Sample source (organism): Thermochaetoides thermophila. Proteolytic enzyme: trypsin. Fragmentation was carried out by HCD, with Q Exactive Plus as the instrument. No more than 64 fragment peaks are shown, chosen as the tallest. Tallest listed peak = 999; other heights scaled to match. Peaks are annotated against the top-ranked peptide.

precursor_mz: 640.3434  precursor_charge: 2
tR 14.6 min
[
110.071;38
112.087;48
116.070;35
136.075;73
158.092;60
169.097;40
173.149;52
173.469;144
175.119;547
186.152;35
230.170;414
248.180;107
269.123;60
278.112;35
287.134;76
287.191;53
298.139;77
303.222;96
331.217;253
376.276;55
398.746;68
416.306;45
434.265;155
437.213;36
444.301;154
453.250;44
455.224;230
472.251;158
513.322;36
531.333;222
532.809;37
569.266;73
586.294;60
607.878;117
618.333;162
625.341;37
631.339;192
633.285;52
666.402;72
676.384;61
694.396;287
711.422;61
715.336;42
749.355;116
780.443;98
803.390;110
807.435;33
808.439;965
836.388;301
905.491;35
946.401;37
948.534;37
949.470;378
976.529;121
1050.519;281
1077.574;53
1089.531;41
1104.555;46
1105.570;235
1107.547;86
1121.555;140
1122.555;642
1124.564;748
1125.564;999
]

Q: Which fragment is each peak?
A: 112.087 immonium R-NH3, 136.075 immonium Y, 158.092 y(1)-NH3, 169.097 int. PA, 175.119 y(1), 230.170 cleaved tag, 278.112 int. YN, 287.134 y(2)-NH3, 298.139 int. PAE, 303.222 a(1), 331.217 b(1), 416.306 a(2), 444.301 b(2), 455.224 y(4)-NH3, 472.251 y(4), 513.322 b(3)-H2O, 531.333 b(3), 569.266 y(5)-NH3, 586.294 y(5), 631.339 p-H2O++, 666.402 a(4), 676.384 b(4)-H2O, 694.396 b(4), 749.355 y(6), 780.443 a(5), 808.439 b(5), 836.388 y(7), 905.491 b(6), 948.534 a(7), 949.470 y(8), 976.529 b(7), 1077.574 a(8), 1105.570 b(8)

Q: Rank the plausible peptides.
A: (tmt)-TLSYNPAER, very high